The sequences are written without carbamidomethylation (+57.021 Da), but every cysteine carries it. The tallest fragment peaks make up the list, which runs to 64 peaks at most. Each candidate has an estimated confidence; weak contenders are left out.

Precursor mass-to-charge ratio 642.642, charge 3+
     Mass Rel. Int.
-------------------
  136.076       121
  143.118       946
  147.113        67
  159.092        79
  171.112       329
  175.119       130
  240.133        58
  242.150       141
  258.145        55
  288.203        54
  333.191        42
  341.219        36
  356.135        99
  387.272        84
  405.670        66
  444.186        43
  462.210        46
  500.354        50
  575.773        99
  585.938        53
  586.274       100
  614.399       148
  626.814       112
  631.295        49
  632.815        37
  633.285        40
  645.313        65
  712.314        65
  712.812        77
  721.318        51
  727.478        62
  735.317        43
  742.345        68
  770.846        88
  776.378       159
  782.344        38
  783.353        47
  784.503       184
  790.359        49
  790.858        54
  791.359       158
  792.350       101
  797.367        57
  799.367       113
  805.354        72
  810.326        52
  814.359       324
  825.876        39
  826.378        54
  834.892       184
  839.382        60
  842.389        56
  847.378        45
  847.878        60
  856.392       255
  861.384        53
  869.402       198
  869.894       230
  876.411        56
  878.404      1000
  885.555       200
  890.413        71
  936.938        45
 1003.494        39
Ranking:
#1 GLSANTEVIINPTMNWK and a calcium ion in place of two protons (+37.947 Da), position not fixed by the fragments (0.90)
Source protein: Oxidoreductase (BATR1942_07305, A0ABN3Z8R7) | Species: Bacillus atrophaeus
Peak labels:
- a2, 143.118
- y1, 147.113
- imm(W), 159.092
- b2, 171.112
- b3-18, 240.133
- b3, 258.145
- y2, 333.191
- internal IIN, 341.219
- y15(3+), 585.938
- y15(3+)+i, 586.274
- y12(2+), 742.345
- y6, 776.378
- y13-18(2+), 790.359
- y13-17(2+), 790.858
- y13(2+), 799.367
- b8, 810.326
- y14-18(2+), 825.876
- y14-17(2+), 826.378
- y14(2+), 834.892
- y15-18(2+), 869.402
- y15-17(2+), 869.894
- y15(2+), 878.404
- y7, 890.413
- y8, 1003.494

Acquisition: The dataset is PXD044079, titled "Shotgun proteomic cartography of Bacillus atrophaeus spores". Sample from Bacillus atrophaeus ATCC 9372. Peptides were produced with trypsin as the protease. Mass spectrometer used: Q Exactive HF.